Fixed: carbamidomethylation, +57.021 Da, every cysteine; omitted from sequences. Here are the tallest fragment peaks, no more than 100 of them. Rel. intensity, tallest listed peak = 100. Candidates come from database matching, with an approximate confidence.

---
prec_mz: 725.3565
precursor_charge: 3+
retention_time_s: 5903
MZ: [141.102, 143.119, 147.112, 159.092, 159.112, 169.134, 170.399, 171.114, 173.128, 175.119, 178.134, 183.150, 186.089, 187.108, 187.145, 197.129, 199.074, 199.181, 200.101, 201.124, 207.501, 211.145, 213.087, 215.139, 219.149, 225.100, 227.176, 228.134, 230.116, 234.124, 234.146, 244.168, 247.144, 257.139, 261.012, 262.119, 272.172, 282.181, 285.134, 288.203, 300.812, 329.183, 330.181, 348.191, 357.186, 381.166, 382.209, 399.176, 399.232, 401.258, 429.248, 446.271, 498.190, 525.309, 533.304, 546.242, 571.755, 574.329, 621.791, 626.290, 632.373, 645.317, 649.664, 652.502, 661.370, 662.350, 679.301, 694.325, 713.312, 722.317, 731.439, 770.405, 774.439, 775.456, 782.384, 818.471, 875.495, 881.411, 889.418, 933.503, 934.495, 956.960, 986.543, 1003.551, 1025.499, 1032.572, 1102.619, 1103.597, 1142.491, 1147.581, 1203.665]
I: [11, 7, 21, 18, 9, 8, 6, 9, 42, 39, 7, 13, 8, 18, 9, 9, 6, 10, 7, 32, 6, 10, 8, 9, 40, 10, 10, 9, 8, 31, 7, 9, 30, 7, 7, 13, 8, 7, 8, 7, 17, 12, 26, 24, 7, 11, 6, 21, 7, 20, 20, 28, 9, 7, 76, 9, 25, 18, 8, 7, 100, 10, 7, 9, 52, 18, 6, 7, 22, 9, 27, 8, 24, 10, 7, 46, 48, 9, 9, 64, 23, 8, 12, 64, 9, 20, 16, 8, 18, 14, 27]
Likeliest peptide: NFHFVHSSADVDSVVSGTLR (high, 99%)
PTMs: none
Monoisotopic mass: 2173.0552 Da
Error: -3.5 ppm
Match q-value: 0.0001
Order not fixed by the main ion series: N1-F2, S7-A9, G17-T18
Ion assignments:
632.373 y6
533.304 y5
933.503 y9
818.471 y8
175.119 y1
234.124 a2
446.271 y4
731.439 y7
571.755 b10 2+
713.312 b13-H2O 2+
399.176 b3
429.248 y4-NH3
1032.572 y10
1142.491 b10
1147.581 y11
262.119 b2
381.166 b3-H2O
645.317 b5
546.242 b4
722.317 b13 2+
782.384 b6
288.203 y2

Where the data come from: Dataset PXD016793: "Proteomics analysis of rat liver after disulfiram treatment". The sample material stems from Rattus norvegicus. Recorded for this sample: strain: Sprague-Dawley; material: liver; treatment: disulfiram; dose: 100 mg/kg body weight; medium: standard diet; time: 12 weeks. Protein cleavage by trypsin. The fragmentation method was HCD, and the measurements were made on Q Exactive.